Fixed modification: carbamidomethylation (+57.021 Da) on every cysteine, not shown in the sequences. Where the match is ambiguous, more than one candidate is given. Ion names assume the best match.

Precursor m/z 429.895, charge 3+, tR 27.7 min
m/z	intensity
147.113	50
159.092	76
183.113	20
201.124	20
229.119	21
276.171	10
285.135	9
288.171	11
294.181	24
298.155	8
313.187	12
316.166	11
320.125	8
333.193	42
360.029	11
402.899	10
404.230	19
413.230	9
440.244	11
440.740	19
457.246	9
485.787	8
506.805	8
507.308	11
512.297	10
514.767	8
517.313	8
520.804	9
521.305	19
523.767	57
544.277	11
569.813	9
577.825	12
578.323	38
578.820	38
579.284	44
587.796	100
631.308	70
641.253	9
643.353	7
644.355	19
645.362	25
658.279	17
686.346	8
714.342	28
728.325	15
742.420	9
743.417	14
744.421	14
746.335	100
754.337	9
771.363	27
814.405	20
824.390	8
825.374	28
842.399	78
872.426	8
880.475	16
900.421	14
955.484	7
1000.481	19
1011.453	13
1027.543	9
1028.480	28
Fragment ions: 147.113 is y1 +K | 333.193 is y2 +W | 404.230 is y3 +A | 517.313 is y4 +L | 523.767 is y8++ | 587.796 is y9++ +Q | 771.363 is b6 | 955.484 is b8 +LA | 316.166 is y2-NH3 | 514.767 is y8-H2O++ | 579.284 is y9-NH3++ | 754.337 is b6-NH3 | 159.092 is imm W
Proposed peptide: IQERDELAWK
Probability correct: 99%
Modifications: none
Calculated monoisotopic mass: 1286.6619 Da
From protein: Alpha-2-macroglobulin receptor-associated protein (LRPAP1, P30533)
Protein positions: 85-94
Taxon: Homo sapiens

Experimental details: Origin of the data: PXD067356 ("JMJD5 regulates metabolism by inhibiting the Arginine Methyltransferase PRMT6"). The study's record names Homo sapiens and Mus musculus. The sample: genotype: JMJD5 wild type. Protease: trypsin. Acquisition: HCD on Orbitrap Fusion Lumos.